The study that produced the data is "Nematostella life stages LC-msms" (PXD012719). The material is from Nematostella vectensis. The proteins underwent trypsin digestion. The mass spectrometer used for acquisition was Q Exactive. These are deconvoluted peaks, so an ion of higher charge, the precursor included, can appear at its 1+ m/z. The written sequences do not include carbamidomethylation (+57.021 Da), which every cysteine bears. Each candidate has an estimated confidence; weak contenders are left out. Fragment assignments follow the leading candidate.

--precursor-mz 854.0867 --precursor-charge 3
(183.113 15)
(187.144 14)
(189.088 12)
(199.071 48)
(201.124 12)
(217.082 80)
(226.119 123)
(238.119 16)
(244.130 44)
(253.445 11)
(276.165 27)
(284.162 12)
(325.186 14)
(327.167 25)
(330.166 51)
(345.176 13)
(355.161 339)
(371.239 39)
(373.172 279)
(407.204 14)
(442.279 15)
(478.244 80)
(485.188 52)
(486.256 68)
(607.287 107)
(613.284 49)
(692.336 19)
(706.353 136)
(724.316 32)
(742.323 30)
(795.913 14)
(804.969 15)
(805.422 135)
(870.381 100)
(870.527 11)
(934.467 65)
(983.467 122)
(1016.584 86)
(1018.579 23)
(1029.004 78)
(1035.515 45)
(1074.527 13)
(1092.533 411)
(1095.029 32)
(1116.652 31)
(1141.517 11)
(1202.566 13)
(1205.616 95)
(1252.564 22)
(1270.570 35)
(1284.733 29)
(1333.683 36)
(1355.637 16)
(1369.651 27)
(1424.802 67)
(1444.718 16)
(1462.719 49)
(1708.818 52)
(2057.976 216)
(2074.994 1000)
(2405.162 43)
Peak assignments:
y2 +TR	276.165
y3 +M	407.204
y4 +A	478.244
y5 +E	607.287
y6 +V	706.353
y7 +V	805.422
y8 +E	934.467
y9 +T	1035.515
y10 +G	1092.533
y11 +I	1205.616
y12 +Q	1333.683
y13 +E	1462.719
y14²⁺ +K	795.913
y18	2074.994
b2 +(carb)-IS	244.130
b3 +E	373.172
b4 +I	486.256
b11	1355.637
y10-H2O	1074.527
y13-H2O	1444.718
y18-NH3	2057.976
y18-H2O²⁺	1029.004
b2-H2O	226.119
b3-H2O	355.161
a3	345.176
int(SE-CO)	189.088
int(SE-H2O)	199.071
int(SE)	217.082
int(SEI)	330.166
int(PEEE)	485.188
int(PEEEK)	613.284
int(PEEEKE)	742.323
Match: (carb)-ISEIPEEEKEQIGTEVVEAMTR [high]
Modified residues: carbamylation on the N-terminus; Elemental formula: C107H178N28O42S; Monoisotopic mass: 2559.2374 Da; Mass error: +0.3 ppm; Explained intensity: 80%; Backbone bonds with an ion: 16 of 21; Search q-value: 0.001; Source protein: Nuclear autoantigenic sperm protein (NEMVEDRAFT_v1g245662, A7SJG6); Residues: 141-162; Protein's organism: Nematostella vectensis